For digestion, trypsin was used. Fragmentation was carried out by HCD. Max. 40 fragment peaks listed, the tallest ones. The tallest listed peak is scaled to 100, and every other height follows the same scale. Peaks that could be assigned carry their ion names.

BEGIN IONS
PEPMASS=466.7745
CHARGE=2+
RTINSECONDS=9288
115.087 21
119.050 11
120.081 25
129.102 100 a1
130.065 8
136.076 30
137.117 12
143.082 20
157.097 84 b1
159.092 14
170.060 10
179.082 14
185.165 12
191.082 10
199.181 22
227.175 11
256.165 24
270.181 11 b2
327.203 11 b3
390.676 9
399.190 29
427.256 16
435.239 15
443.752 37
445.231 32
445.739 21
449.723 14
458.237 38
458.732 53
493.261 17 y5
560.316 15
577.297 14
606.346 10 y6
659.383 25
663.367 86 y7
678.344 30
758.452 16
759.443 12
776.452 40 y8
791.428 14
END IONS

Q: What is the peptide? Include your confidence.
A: (+43.01)-LLGLTGSTK, probability 0.99

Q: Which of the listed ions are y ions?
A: y5, y6, y7 and y8.

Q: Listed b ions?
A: b1, b2 and b3.

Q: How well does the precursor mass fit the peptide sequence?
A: +0.6 ppm, based on a calculated m/z of 466.7742.